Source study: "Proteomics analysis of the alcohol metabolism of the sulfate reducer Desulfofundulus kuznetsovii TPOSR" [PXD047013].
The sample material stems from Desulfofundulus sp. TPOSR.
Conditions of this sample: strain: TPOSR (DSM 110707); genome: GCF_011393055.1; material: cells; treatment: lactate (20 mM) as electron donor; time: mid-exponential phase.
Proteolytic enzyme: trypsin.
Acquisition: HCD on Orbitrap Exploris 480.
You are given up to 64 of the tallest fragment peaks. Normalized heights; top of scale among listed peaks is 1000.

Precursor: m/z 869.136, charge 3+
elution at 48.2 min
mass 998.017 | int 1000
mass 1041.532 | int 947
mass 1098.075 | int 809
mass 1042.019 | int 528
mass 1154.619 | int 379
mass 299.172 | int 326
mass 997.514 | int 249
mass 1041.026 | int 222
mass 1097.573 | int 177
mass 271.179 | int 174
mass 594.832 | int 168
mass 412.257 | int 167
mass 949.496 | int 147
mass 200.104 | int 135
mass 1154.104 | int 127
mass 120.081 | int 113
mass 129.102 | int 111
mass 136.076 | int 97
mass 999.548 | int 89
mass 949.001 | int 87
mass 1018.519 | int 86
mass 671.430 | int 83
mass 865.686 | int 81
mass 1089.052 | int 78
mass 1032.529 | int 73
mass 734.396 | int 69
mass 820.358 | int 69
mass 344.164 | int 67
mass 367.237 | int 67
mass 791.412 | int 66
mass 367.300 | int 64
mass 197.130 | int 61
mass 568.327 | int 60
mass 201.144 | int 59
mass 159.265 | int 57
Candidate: AGAVILSPGFELFDAAVRPELGYGR
Confidence in the match: high, 90%
Monoisotopic mass: 2604.3700 Da
Intensity explained: 34%
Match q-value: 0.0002
Fragment annotation: 120.081 F immonium; 136.076 Y immonium; 200.104 b3+; 271.179 a4+; 299.172 b4+; 412.257 b5+; 594.832 y11++; 791.412 y7+; 949.001 y17++; 949.496 y17++ iso1; 997.514 y18++; 1032.529 y19-NH3++; 1041.026 y19++; 1089.052 y20-NH3++; 1097.573 y20++; 1154.104 y21++